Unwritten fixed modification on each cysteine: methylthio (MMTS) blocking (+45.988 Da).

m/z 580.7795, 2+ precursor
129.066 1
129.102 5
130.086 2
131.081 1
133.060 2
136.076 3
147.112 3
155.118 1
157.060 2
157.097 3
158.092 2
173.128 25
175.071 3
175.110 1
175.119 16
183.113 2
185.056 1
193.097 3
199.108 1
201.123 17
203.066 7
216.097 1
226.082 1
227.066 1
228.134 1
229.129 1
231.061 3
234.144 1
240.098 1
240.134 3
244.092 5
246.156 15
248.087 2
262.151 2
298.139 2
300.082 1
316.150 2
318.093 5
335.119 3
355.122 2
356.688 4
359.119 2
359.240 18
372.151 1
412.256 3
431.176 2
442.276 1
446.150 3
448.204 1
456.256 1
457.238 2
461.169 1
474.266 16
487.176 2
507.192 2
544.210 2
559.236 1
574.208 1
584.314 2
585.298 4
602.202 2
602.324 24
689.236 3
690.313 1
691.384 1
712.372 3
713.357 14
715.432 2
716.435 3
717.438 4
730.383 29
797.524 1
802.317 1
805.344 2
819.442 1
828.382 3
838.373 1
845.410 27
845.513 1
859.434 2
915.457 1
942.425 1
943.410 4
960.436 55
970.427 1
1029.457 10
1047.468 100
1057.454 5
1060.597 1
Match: ISDDQQDIAR, probability 99%
Chemical formula: C46H77N15O20
Error: -2.1 ppm
Share of listed intensity explained: 83%
Bond coverage: 9 of 9
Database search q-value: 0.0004
Neutral mass: 1159.544 Da
Assigned peaks: 1047.47 -> y9; 960.44 -> y8; 730.38 -> y6; 845.41 -> y7; 173.13 -> a2; 602.32 -> y5; 359.24 -> y3; 201.12 -> b2; 474.27 -> y4; 175.12 -> y1; 246.16 -> y2; 713.36 -> y6-NH3; 1029.46 -> y9-H2O; 203.07 -> internal SD; 318.09 -> internal SDD; 244.09 -> internal DQ; 585.30 -> y5-NH3; 943.41 -> y8-NH3; 356.69 -> y6-H2O^2; 828.38 -> y7-NH3; 712.37 -> y6-H2O; 446.15 -> internal SDDQ; 231.06 -> internal DD; 175.07 -> internal SD-CO; 298.14 -> b3-H2O; 316.15 -> b3; 158.09 -> y1-NH3; 431.18 -> b4; 359.12 -> internal DDQ; 584.31 -> y5-H2O; 457.24 -> y4-NH3; 487.18 -> internal DDQQ; 183.11 -> b2-H2O; 216.10 -> internal DQ-CO; 185.06 -> internal SD-H2O; 456.26 -> y4-H2O; 942.43 -> y8-H2O; 559.24 -> b5; 300.08 -> internal SDD-H2O; 229.13 -> y2-NH3; 372.15 -> internal DQQ; 802.32 -> b7

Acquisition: Sample source (organism): Marchantia polymorpha. enzyme=trypsin. Precursors were fragmented using HCD; instrument: Orbitrap Exploris 480.